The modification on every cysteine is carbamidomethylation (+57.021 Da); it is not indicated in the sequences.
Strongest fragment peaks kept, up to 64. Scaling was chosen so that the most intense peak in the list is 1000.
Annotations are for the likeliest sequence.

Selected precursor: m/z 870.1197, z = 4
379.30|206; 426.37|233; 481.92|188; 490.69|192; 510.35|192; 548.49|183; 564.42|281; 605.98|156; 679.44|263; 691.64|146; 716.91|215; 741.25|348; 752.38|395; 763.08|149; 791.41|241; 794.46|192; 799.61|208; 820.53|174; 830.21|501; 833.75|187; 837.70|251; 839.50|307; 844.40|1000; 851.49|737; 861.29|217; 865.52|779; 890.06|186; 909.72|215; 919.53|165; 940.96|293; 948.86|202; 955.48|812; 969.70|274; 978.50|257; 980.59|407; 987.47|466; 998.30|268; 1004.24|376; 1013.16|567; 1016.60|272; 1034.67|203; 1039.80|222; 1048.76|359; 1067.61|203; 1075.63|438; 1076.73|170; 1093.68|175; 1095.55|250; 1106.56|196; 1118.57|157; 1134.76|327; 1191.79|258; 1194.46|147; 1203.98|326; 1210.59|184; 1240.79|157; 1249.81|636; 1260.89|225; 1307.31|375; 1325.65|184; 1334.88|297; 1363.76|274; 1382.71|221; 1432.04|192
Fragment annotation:
  379.30 y_3
  564.42 y_5
  679.44 y_6
  794.46 y_7
  851.49 y_8
  426.37 y_8²⁺
  980.59 y_9
  1095.55 y_10
  548.49 y_10²⁺
  1210.59 y_11
  1325.65 y_12
  1382.71 y_13
  799.61 y_16²⁺
  1307.31 y_25²⁺
  1363.76 y_26²⁺
  909.72 y_26³⁺
  955.48 y_27³⁺
  987.47 y_28³⁺
  1016.60 y_29³⁺
  752.38 b_7
  865.52 b_8
  978.50 b_9
  1194.46 b_11
  940.96 b_17²⁺
  969.70 b_18²⁺
  1013.16 b_19²⁺
  1048.76 b_20²⁺
  1134.76 b_22²⁺
  1249.81 b_24²⁺
  1004.24 b_19-H2O²⁺
  1240.79 b_24-H2O²⁺
Peptide: [Acetyl]-SADDSPHILSEQARDTDGSAGDDDEGDDGKGFR (99%)
Mods: acetylation on the N-terminus; Elemental formula: C138H209N43O63; Calculated mass: 3476.4472 Da; Precursor error: +0.7 ppm; Matched intensity: 56%; Residues whose order the peaks leave open: S1-D4, S10-E11, Q12-D17, G29-K30, G31-R33

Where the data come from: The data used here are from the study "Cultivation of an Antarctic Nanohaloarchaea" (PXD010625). Conditions of this sample: run type: fraction series; organism: Candidatus Nanohaloarchaeum antarcticus with Halorubrum lacusprofundi (enrichment co-culture); material: cells (whole cell protein extract); extract: SDS-PAGE gel slice, in-gel trypsin digest; fraction: gel slice 52-95 kDa. Proteins were cut into peptides with trypsin. The instrument in this experiment was Orbitrap Fusion Lumos. Expect fragment mass errors of up to 0.5 m/z.